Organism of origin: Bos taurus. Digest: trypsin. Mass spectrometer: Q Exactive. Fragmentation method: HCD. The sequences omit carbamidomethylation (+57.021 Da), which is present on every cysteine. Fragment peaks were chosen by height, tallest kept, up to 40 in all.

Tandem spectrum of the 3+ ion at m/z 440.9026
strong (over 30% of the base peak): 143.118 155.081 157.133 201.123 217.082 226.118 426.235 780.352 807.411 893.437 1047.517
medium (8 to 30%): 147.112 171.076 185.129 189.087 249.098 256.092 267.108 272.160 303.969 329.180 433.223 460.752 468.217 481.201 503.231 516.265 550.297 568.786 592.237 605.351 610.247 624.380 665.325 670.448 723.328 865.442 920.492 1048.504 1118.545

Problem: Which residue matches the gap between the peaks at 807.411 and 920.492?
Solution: They sit 113.081 apart, and that matches leucine or isoleucine (L/I) (residue mass 113.084).

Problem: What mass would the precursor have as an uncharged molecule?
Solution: Taking the proton mass 1.00728 off the m/z and then multiplying by 3 gives 1319.686 Da.

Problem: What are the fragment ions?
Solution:
- y1 +K, 147.11
- y5, 605.35
- y7 +SD, 807.41
- y8 +L, 920.49
- y8++, 460.75
- y10++ +SE, 568.79
- b2 +AL, 185.13
- b3 +S, 272.16
- y9-H2O++, 516.27
- a2, 157.13

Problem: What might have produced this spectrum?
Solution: ALSELSDLHAHK - confident, 99%

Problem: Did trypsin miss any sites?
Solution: None present.

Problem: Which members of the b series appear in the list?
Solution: b2 and b3.